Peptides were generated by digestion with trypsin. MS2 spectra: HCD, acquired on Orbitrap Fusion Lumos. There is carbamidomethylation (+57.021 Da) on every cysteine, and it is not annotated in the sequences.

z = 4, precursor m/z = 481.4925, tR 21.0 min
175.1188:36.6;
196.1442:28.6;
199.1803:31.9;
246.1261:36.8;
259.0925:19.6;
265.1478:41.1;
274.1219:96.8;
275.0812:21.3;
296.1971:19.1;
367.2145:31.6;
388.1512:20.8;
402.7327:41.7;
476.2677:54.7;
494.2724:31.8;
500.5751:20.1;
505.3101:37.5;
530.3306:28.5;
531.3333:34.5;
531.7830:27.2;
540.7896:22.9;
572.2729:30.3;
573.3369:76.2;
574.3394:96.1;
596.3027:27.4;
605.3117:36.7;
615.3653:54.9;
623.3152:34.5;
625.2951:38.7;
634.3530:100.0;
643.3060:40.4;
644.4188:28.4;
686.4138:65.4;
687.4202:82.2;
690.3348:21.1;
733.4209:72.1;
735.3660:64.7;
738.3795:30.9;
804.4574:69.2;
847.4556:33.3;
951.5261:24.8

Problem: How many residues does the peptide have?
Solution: A total of 17 residues.

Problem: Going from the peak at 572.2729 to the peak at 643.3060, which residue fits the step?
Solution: With a residue mass of 71.0371, alanine (A) matches the gap of 71.0331.

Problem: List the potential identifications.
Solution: AKDEQAAEEFAVETTKR [99%]

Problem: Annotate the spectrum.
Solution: y1 at 175.12; y4 at 505.31; y5 at 634.35; y6 at 733.42; y6++ at 367.21; y7 at 804.46; y7++ at 402.73; y8 at 951.53; y8++ at 476.27; y9++ at 540.79; y10++ at 605.31; b5 at 572.27; b6 at 643.31; y9-H2O++ at 531.78; y10-H2O++ at 596.30; b6-H2O at 625.30; int EE at 259.09

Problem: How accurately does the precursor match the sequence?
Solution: m/z (calc) = 481.4918; error = +1.4 ppm.

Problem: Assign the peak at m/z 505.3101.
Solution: The annotation at m/z 505.3101 is y4, which stands for the last 4 residues (TTKR), charge 1+.